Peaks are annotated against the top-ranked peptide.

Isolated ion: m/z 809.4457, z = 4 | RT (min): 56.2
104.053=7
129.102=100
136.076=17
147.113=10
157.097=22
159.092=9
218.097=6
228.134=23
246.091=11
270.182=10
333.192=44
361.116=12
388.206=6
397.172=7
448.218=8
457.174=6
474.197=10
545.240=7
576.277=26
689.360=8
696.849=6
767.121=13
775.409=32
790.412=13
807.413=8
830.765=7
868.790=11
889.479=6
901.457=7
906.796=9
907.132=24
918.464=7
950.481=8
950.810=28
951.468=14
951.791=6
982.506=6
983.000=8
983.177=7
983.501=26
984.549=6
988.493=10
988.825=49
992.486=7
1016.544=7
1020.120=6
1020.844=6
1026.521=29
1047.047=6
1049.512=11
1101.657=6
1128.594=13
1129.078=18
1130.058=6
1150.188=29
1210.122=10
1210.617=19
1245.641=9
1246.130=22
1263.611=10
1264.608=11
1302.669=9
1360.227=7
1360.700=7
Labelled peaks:
775.409	y7
388.206	y7 2+
1016.544	y9
1020.120	y19 2+
1101.657	y20 2+
1150.188	y21 2+
767.121	y21 3+
545.240	b5
397.172	b4-NH3
104.053	imm M
136.076	imm Y
Suggested sequence: QAVDMNNYPYAVSLLKALVKQLPGFLEGR (60%) or something unlisted (40%)
Observed mass: 3233.754 Da
Another precursor seems to contribute: GVINMDLAYYKGMLTGLKDVMQTIGADWK, 4+, precursor 808.67. Ions: y1 147.113, b2 157.097, b3 270.182, y2 333.192, y3 448.218, y5 576.277, y6 689.360, y7 790.412, y8 918.464, y9 1049.512

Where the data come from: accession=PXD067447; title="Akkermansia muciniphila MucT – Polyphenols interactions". The sample was sourced from Akkermansia muciniphila ATCC BAA-835. Sample details: strain: MucT (ATCC BAA-835); material: cells; medium: basal medium; treatment: vehicle control; time: 21 h. Proteins were digested with trypsin. Instrument: Orbitrap Exploris 480; fragmentation: HCD.